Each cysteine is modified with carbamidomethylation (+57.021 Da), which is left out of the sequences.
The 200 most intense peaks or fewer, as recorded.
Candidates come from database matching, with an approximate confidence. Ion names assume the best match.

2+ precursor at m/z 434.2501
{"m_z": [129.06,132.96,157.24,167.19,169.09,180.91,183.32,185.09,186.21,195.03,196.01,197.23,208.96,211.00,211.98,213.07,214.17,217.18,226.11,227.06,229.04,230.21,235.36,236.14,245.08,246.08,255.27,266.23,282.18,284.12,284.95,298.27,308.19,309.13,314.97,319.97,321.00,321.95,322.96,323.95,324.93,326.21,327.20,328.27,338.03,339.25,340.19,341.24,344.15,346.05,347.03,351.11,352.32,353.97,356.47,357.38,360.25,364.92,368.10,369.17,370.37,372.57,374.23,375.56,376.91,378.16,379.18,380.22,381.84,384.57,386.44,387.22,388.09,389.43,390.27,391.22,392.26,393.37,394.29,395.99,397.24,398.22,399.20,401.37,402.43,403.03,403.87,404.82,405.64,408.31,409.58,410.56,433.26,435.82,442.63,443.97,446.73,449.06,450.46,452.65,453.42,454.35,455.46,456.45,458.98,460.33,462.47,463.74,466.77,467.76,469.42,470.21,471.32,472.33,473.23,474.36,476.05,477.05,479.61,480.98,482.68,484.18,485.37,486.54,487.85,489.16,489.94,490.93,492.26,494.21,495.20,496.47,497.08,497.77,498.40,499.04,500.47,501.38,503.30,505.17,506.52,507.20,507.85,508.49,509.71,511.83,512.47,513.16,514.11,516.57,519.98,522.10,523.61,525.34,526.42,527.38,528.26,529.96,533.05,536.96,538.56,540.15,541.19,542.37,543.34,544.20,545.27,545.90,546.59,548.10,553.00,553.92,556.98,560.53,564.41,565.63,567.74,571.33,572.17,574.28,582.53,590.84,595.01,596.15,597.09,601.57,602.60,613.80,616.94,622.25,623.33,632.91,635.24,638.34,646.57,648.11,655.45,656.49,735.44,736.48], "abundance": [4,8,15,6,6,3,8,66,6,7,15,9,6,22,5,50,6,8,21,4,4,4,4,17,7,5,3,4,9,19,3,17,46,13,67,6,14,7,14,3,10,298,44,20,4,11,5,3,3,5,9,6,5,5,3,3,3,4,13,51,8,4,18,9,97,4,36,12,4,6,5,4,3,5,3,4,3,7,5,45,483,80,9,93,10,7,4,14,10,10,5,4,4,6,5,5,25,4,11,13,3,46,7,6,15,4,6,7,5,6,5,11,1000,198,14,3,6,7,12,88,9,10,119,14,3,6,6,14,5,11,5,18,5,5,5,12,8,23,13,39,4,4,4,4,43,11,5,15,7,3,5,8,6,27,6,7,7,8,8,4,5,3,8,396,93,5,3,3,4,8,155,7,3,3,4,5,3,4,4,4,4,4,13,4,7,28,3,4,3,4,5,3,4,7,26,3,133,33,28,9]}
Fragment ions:
y4: 471.32
b4: 397.24
y5: 542.37
b3: 326.21
y4 M+1: 472.33
y6: 655.45
y7^2: 376.91
y5 M+1: 543.34
b4 M+1: 398.22
a2: 185.09
b2: 213.07
y4-17: 454.35
b3-18: 308.19
b4-18: 379.18
y6 M+1: 656.49
y5-17: 525.34
b4-18 M+1: 380.22
y4-17 M+1: 455.46
y5-17 M+1: 526.42
Putative peptide: DPLAPKLN
Assignment confidence: 99%
Modifications: none | Monoisotopic mass: 866.4862 Da | Precursor mass error: -0.6 ppm | Share of listed intensity explained: 60% | Bonds covered: 4 of 7 | Neutral mass: 866.486 Da | Residues whose order the peaks leave open: P5-N8

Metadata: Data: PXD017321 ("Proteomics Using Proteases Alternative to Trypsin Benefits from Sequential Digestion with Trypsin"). The material is from Schizosaccharomyces pombe OY26. Sample conditions: strain: oy26; material: whole cell lysate; extract: in-gel digest with AspN. The proteins underwent Asp-N digestion. Instrument: LTQ Orbitrap Elite, CID. Fragments were measured at unit resolution, so match them within 0.5 m/z.